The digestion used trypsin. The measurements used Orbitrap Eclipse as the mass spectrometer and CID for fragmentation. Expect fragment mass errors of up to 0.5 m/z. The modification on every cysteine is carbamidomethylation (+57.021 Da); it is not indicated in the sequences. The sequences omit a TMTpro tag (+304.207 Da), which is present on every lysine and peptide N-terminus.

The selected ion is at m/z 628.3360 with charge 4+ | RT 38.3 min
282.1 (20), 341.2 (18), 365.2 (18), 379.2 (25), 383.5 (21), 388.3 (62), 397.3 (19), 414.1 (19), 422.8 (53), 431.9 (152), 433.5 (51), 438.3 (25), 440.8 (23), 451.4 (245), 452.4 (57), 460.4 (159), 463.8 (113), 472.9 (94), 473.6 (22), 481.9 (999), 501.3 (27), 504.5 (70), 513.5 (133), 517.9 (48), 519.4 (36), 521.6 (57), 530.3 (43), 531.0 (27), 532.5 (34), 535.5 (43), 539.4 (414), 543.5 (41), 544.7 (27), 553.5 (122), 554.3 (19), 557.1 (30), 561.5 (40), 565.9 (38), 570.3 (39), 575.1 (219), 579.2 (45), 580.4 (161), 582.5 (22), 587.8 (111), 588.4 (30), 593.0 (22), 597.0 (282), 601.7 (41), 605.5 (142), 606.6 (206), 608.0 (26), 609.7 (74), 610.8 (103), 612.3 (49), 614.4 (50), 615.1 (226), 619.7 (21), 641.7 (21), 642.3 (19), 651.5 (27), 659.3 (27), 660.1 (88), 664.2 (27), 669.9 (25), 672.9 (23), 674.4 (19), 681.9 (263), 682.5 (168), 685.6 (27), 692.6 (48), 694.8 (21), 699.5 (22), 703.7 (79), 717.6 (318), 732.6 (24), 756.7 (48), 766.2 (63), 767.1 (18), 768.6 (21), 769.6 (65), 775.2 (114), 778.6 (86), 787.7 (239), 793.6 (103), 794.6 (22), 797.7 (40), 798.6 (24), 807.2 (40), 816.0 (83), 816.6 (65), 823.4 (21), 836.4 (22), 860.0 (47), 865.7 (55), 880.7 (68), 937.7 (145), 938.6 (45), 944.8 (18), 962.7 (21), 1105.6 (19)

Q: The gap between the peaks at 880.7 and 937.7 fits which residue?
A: Spacing 57.0 -> glycine (G), residue mass 57.0.

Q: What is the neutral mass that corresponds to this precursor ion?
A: The expression (m/z − 1.00728) × 4 evaluates to 2509.315 Da.

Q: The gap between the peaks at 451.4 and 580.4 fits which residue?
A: Delta = 129.0; match: glutamate (E) (residue mass 129.0).

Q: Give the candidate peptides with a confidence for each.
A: {"QATSTSGPASAVADPPSTEK": "99%"}

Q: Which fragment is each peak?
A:
451.4	y1
452.4	y1+i
481.9	y6^2
539.4	y7^2
553.5	b9^2
575.1	y8^2
580.4	y2
597.0	b10^2
605.5	b3
660.1	y10^2
681.9	b12^2
692.6	b4
717.6	b13^2
768.6	y4
775.2	b14^2
778.6	y13-H2O^2
787.7	y13^2
793.6	b5
794.6	b5+i
816.0	y14^2
865.7	y5
880.7	b6
937.7	b7
938.6	b7+i
962.7	y6

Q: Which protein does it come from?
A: Serine/Arginine-related protein 53 (RSRC1, Q96IZ7), residues 262 to 281.

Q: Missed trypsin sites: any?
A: There are none.

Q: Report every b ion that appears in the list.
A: b3, b4, b5, b6, b7, b9, b10, b12, b13 and b14.

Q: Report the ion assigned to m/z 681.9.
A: For m/z 681.9, the assignment is b12^2: the first 12 residues (QATSTSGPASAV), charge 2+.